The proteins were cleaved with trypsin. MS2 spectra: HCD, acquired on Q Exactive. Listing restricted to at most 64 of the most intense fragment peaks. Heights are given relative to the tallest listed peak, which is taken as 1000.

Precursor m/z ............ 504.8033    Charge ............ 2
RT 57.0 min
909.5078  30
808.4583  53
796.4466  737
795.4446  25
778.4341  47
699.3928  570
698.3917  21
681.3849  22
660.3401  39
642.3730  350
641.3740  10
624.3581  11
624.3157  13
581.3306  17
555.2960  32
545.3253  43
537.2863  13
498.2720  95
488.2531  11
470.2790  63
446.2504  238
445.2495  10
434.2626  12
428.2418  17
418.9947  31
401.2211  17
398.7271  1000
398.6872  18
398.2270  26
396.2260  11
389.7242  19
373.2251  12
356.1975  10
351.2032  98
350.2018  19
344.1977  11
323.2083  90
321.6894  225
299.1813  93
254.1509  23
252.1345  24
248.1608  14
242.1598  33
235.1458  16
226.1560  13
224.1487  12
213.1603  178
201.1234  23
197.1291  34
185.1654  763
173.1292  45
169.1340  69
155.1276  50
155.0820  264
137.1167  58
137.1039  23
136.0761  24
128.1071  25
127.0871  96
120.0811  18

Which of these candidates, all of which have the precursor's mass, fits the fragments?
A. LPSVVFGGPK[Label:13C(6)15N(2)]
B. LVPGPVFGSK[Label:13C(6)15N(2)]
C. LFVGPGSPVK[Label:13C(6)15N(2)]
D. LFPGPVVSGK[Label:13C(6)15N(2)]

B fits best. Matched b and y fragment ions: 1 for A, 11 for B, 1 for C and 2 for D.

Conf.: 99%
Peak labels:
- imm(F), 120.0811
- internal PG-28, 127.0871
- y1-18, 137.1167
- internal PG, 155.0820
- y1, 155.1276
- internal VP-28, 169.1340
- a2, 185.1654
- internal VP, 197.1291
- b2, 213.1603
- y2-18, 224.1487
- y2, 242.1598
- internal PGP, 252.1345
- internal VPG, 254.1509
- y3, 299.1813
- y6^2, 321.6894
- internal PVF, 344.1977
- y7^2, 350.2018
- internal VPGP, 351.2032
- y8-18^2, 389.7242
- y8^2, 398.7271
- internal GPVF, 401.2211
- y4-18, 428.2418
- y4, 446.2504
- internal PVFGS, 488.2531
- internal PGPVF, 498.2720
- internal PGPVFG, 555.2960
- y6-18, 624.3581
- y6, 642.3730
- y7-18, 681.3849
- y7, 699.3928
- y8-18, 778.4341
- y8, 796.4466